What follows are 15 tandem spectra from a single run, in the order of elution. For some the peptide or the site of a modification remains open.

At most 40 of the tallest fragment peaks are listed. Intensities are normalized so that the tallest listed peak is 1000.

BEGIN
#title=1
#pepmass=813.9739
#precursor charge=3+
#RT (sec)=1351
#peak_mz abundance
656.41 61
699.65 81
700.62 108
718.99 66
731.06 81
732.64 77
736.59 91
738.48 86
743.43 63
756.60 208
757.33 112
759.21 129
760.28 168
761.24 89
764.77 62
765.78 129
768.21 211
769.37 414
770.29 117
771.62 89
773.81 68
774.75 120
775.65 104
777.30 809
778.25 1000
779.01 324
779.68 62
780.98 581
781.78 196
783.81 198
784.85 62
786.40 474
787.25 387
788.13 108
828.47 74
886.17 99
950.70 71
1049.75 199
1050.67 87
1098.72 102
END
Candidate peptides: {"IET[+79.9663]DEEESC[+58.0055]DNAHGDANQPAR via the M+1 peak": "65%", "IETDEEES[+79.9663]C[+58.0055]DNAHGDANQPAR via the M+1 peak": "5%"}
Fragment ions (first sequence): parent-98^3 (780.98) | y14^2 or b13-98^2 (757.33) | y20-98^3 (743.43) | y6 (656.41)

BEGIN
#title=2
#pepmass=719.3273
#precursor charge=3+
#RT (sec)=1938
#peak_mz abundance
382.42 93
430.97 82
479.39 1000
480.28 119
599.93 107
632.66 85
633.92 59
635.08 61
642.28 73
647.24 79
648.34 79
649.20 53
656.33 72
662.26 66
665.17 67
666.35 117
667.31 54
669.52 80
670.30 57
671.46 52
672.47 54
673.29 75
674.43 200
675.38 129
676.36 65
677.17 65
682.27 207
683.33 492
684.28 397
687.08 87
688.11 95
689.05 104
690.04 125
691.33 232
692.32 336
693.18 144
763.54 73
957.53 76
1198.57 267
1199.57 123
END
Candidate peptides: {"Y[Phospho]STLHTQSAEPPPPPEPAR via the M+1 peak": "45%", "Y[Phospho]STLHTQ[Deamidated]SAEPPPPPEPAR": "10%", "YS[Phospho]TLHTQSAEPPPPPEPAR via the M+1 peak": "10%", "YST[Phospho]LHTQSAEPPPPPEPAR via the M+1 peak": "5%"}
Fragment ions (first sequence): y9^2 (479.39) | b10 (1198.57) | b5 (682.27) | b10+i (1199.57) | y6 (666.35) | b10^2 (599.93) | y7^2 (382.42) | y13^2 (687.08) | y8^2 (430.97) | y9 (957.53) | y7 (763.54) | y6+i (667.31)

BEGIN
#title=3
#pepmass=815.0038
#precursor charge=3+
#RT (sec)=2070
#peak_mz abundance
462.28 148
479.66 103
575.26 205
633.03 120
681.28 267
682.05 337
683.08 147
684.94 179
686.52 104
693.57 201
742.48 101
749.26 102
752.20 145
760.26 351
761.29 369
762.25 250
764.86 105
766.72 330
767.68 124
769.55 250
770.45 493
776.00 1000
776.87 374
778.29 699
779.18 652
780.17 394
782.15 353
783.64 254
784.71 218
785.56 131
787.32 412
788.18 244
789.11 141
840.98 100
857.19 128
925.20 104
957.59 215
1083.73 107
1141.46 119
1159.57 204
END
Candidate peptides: {"EM[+15.9949]EHNTVC[+58.0055]AAGTS[+79.9663]PVGEIGEEK via the M+1 peak": "60%", "EM[+15.9949]EHNTVC[+58.0055]AAGT[+79.9663]SPVGEIGEEK via the M+1 peak": "10%"}
Fragment ions (first sequence): y7 (761.29) | parent-98^3 (782.15) | y9 (957.59) | y5 (575.26) | y4 (462.28) | b7 (857.19) | y20^2 (1083.73)

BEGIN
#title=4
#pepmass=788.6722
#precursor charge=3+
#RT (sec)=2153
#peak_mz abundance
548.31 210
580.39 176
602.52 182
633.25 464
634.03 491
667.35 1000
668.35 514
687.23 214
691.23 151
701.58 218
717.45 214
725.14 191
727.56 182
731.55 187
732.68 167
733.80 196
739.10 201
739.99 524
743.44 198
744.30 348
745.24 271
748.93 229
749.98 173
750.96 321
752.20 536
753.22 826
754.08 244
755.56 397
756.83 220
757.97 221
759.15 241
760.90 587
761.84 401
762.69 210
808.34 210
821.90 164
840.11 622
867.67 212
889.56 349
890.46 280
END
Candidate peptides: {"QIDSS[Phospho]PVGGETDETTVSQNYR via the M+1 peak": "30%", "QIDS[Phospho]SPVGGETDETTVSQNYR via the M+1 peak": "10%"}
Fragment ions (first sequence): y5 (667.35) | b14-18^2 (739.99) | y5+i (668.35) | b12^2 (634.03) | parent-98^3 (755.56) | b14^2 (748.93) | y4 (580.39) | b6-17 (691.23)

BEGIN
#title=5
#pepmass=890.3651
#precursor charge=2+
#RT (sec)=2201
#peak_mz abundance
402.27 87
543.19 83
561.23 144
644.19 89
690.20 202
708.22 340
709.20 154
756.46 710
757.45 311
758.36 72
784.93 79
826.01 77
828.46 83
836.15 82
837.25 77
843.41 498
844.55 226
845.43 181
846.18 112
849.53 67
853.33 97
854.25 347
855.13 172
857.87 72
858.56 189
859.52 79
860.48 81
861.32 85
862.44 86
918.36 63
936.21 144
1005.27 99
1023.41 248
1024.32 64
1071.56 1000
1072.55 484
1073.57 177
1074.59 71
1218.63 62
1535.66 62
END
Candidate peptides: {"SDDY[Phospho]M[Oxidation]PMSPASVSAPK via the M+1 peak": "85%"}
Explained intensity: 68%
Organism: Homo sapiens
Fragment ions: y11 (1071.56) | y8 (756.46) | y9 (843.41) | y11+i (1072.55) | b5 (708.22) | y8+i (757.45) | b8 (1023.41) | y9+i (844.55) | b5-18 (690.20) | b5+i (709.20) | b4 (561.23) | b7 (936.21) | b8-18 (1005.27) | y4 (402.27) | b4-18 (543.19) | b8+i (1024.32) | b7-18 (918.36) | y12 (1218.63) | b14 (1535.66)

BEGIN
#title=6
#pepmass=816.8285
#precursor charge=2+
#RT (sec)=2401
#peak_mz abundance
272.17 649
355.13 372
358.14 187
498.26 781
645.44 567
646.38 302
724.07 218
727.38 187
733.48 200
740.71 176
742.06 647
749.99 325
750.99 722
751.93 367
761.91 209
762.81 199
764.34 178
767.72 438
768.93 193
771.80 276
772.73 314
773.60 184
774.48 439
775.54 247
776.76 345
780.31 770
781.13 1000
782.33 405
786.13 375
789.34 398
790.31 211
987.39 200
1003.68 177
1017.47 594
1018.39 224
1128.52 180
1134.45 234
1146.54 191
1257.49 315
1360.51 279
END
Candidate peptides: {"MPEQEY[Phospho]EFPEPR via the M+1 peak": "99%"}
Explained intensity: 41%
Organism: Homo sapiens
Fragment ions: y4 (498.26) | y11^2 (750.99) | y2 (272.17) | y7 (1017.47) | y5 (645.44) | y6 (774.48) | y5+i (646.38) | b10 (1360.51) | y6+i (775.54) | b8 (1134.45) | y7+i (1018.39) | b7 (987.39) | y8 (1146.54) | b3 (358.14) | y8-18 (1128.52)

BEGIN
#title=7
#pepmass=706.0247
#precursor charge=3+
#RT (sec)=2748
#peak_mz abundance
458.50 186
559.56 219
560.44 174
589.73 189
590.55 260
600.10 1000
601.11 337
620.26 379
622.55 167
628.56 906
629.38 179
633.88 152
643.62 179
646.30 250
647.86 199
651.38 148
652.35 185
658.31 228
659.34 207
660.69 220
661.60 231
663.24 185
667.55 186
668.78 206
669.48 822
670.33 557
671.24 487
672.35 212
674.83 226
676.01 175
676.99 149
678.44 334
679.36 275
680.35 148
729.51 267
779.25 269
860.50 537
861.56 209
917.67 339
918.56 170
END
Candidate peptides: {"LREQYGLGPY[Phospho]EAVTPLTK via the M+1 peak": "85%"}
Explained intensity: 37%
Organism: Homo sapiens
Fragment ions: y10^2 (600.10) | y11^2 (628.56) | b7 (860.50) | b8 (917.67) | b13^2 (779.25) | y7 or b12^2 (729.51) | y6 (658.31) | y5 (559.56) | b7+i (861.56) | y4 (458.50) | b8+i (918.56)

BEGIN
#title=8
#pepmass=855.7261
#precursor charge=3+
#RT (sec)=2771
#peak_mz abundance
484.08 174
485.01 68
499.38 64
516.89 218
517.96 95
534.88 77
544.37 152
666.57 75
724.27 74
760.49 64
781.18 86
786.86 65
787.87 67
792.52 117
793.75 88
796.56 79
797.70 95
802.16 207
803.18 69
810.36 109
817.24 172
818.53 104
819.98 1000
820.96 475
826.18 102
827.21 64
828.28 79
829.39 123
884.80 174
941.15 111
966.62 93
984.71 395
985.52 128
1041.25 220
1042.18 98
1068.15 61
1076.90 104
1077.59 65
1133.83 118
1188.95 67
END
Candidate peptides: {"VAELALSLS[Phospho]STSDDEPPSSVSHGAK via the M+1 peak": "25%", "VAELALSLSSTS[Phospho]DDEPPSSVSHGAK via the M+1 peak": "15%", "VAELALSLSS[Phospho]TSDDEPPSSVSHGAK via the M+1 peak": "10%", "VAELALSLSSTSDDEPPS[Phospho]SVSHGAK via the M+1 peak": "5%"}
Fragment ions (first sequence): y19^2 or b20-98^2 (984.71) | y20^2 (1041.25) | y17^2 (884.80) | y18^2 (941.15) | y21^2 or b21^2 (1076.90) | b8 (797.70) | y10 (966.62) | b7-18 (666.57) | y5 (499.38)

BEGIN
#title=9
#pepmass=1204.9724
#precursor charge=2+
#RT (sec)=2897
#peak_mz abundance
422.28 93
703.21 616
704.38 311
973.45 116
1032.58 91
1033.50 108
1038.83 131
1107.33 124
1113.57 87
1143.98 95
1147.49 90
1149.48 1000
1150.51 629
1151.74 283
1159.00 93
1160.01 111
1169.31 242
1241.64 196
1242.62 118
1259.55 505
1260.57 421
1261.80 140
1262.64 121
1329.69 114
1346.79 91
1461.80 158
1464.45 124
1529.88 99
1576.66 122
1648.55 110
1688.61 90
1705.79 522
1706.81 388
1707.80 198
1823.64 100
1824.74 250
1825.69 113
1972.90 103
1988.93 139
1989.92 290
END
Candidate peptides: {"SVIEGVDEDSDISDDEPSVY[Phospho]SA via the M+1 peak": "80%", "SVIEGVDEDSDISDDEPSVYS[Phospho]A via the M+1 peak": "10%"}
Organism: Homo sapiens
Fragment ions (first sequence): y10 (1149.48) | y10+i (1150.51) | y6 (703.21) | b16 (1705.79) | b12 (1259.55) | b12+i (1260.57) | b16+i (1706.81) | y6+i (704.38) | b12-18 (1241.64) | b14 (1461.80) | b19 (1988.93) | y13 (1464.45) | b15 (1576.66) | b12-18+i (1242.62) | y16 (1823.64) | b13 (1346.79)

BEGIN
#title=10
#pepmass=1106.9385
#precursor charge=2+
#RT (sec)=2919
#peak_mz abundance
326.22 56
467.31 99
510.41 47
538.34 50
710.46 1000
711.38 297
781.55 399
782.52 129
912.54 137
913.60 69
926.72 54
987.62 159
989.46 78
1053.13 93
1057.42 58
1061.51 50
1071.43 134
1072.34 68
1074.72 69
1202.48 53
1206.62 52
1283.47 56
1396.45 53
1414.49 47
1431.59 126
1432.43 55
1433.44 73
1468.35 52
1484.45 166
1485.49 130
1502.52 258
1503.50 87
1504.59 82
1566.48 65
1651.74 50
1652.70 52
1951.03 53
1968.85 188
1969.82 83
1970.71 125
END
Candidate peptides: {"DNDSESDY[Phospho]M[Oxidation]FMAPGAGAIPK via the M+1 peak": "90%"}
Explained intensity: 70%
Organism: Homo sapiens
Fragment ions: y8 (710.46) | y9 (781.55) | y8+i (711.38) | b12 (1502.52) | b18 (1968.85) | b12-18 (1484.45) | y10 (912.54) | y9+i (782.52) | b11 (1431.59) | y5-18 (467.31) | b12+i (1503.50) | b18+i (1969.82) | b8-17 (989.46) | y10+i (913.60) | b10-17 (1283.47) | b11+i (1432.43) | y15+i (1652.70) | y12 (1206.62) | y6-18 (538.34) | y15 (1651.74) | b11-17 (1414.49)

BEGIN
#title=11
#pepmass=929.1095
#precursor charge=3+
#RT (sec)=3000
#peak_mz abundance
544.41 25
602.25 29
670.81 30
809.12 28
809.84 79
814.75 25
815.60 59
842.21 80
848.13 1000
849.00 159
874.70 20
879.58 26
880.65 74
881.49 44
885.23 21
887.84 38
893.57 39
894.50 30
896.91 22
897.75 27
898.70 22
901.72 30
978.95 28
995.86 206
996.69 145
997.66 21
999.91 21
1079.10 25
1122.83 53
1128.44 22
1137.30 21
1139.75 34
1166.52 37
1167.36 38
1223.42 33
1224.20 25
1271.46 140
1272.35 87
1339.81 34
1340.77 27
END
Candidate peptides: {"GSVPLSSS[Phospho]PPATHFPDETEITNPVPK via the M+1 peak": "45%", "GSVPLSSSPPAT[Phospho]HFPDETEITN[Deamidated]PVPK": "5%"}
Fragment ions (first sequence): y23^3 (848.13) | y18^2 (995.86) | y23^2 or b24^2 (1271.46) | y23-17^3 or y23-18^3 (842.21) | y12 (1339.81) | y12+i (1340.77) | y8-18 (879.58) | y19^2 (1079.10)

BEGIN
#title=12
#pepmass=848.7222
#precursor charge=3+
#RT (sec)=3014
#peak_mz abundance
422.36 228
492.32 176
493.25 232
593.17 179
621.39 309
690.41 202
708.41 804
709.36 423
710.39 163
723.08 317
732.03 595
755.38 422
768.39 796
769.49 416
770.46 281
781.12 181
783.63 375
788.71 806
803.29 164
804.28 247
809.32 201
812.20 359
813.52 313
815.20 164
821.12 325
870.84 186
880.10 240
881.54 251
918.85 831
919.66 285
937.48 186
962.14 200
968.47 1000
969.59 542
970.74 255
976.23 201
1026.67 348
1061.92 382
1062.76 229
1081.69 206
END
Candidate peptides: {"AVTGYTDPY[Phospho]TGQQISLFQAM[Oxidation]QK via the M+1 peak": "85%"}
Explained intensity: 66%
Organism: Homo sapiens
Fragment ions: y8 (968.47) | y15^2 (918.85) | b14^2 (788.71) | b7 (708.41) | y6 (768.39) | b13^2 (732.03) | y8+i (969.59) | b7+i (709.36) | y6+i (769.49) | b19^2 (1061.92) | y17^2 (1026.67) | b13-18^2 (723.08) | y5 (621.39) | y7 (881.54) | y4 (493.25) | y3 (422.36) | y9 (1081.69) | b7-18 (690.41) | y16^2 (976.23) | b17^2 (962.14) | b5 (492.32)

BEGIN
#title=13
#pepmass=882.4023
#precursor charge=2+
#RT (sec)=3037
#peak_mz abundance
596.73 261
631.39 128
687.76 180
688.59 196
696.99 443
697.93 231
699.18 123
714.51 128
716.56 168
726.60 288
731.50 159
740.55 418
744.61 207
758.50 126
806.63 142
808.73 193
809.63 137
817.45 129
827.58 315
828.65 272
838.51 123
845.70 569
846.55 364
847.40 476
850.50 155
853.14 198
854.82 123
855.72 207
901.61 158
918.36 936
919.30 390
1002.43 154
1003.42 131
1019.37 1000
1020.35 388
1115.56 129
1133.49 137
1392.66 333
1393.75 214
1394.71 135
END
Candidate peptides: {"LGLSPYLTPY[Phospho]NDSDK via the M+1 peak": "75%", "LGLSPYLTPY[Phospho]N[Deamidated]DSDK": "10%"}
Organism: Homo sapiens
Fragment ions (first sequence): y8 (1019.37) | y7 (918.36) | b8 (845.70) | y11^2 (696.99) | y12^2 (740.55) | y7+i (919.30) | y8+i (1020.35) | b8+i (846.55) | y11 (1392.66) | b8-18 (827.58) | b7-18 (726.60) | y11+i (1393.75) | b7 (744.61) | y8-17 (1002.43) | y9-17 (1115.56) | b6 (631.39)

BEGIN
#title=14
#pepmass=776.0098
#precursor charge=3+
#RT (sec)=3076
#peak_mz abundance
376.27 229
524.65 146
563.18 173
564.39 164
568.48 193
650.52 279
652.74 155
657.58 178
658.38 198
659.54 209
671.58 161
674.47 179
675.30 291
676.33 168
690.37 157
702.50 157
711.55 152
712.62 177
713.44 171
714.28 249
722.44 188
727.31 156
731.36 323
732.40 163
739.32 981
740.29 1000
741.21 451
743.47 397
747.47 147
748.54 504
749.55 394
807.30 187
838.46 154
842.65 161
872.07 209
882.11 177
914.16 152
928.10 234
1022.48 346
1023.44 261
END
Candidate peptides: {"VEEILEQADYLY[Phospho]ESGETEK via the M+1 peak": "50%", "VEEILEQADY[Phospho]LYESGETEK via the M+1 peak": "10%"}
Fragment ions (first sequence): y8 (1022.48) | y6 (650.52) | y8+i (1023.44) | y15^2 (928.10) | y9^2 (568.48) | y13^2 (807.30) | b14^2 (882.11) | y5 (563.18) | b11^2 (652.74) | b13^2 (838.46)

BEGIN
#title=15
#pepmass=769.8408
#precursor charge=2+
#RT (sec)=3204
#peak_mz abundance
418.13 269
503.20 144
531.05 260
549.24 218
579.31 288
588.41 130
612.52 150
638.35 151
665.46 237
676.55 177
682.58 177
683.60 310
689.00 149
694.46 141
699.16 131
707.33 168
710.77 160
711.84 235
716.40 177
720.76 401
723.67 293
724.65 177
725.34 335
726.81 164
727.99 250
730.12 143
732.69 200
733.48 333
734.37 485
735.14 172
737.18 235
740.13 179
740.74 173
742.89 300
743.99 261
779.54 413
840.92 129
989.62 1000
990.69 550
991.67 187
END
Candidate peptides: {"S[Phospho]YSMPISIEFQR via the M+1 peak": "25%", "SYS[Phospho]MPISIEFQR via the M+1 peak": "10%", "SY[Phospho]SMPISIEFQR via the M+1 peak": "10%"}
Fragment ions (first sequence): y8 (989.62) | y8+i (990.69) | y6 (779.54) | parent-98^2 (720.76) | y4 (579.31) | b3 (418.13) | b4 (549.24)

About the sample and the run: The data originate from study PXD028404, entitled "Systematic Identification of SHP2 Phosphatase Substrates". The biological material was derived from Homo sapiens. The study identifies direct substrates of the tyrosine phosphatase SHP2 (PTPN11) by combining three phosphoproteomic experiments in SHP2-knockout HEK293 cells re-expressing wild-type or substrate-trapping (C459S/D425A) SHP2 after EGF stimulation. The experiments are pull-down of the trapping mutant complex, global phosphotyrosine profiling, and an in vitro dephosphorylation assay of vanadate-released trapped substrates. DOK1 pull-downs were used for validation. Conditions of this sample: strain: HEK293 SHP2 knockout; material: cells; genotype: SHP2 C459S/D425A substrate-trapping mutant; treatment: EGF; extract: global, PT66 phosphotyrosine antibody and PolyMAC enrichment. Enzymatic digestion was performed using trypsin. The spectra come from LTQ Orbitrap Velos, and fragmentation was by CID. MS2 resolution: low (0.5 m/z tolerance).